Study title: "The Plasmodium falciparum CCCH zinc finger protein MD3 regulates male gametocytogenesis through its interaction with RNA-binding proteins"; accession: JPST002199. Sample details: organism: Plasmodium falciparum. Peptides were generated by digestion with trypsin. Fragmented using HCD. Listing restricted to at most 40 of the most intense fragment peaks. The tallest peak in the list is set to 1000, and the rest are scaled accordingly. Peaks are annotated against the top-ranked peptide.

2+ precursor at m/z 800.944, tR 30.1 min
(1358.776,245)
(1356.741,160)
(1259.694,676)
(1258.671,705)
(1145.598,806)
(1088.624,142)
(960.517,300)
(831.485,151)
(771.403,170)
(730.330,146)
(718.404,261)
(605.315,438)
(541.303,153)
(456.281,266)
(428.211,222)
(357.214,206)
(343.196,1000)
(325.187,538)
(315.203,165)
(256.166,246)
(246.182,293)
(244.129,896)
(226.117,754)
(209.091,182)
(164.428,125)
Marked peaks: [(226.117, "b2-H2O"), (244.129, "b2"), (246.182, "y2"), (315.203, "a3"), (325.187, "b3-H2O"), (343.196, "b3"), (357.214, "y3-H2O"), (428.211, "int IGQE"), (456.281, "b4"), (605.315, "y5"), (718.404, "y6"), (831.485, "y7"), (960.517, "y8"), (1145.598, "y10"), (1258.671, "y11")]
Best match: DKVIGQEIITEEVK (0.99)
Calculated monoisotopic mass: 1599.8720 Da
Intensity explained: 76%
Cleavages seen: 8 of 13
Neutral mass: 1599.873 Da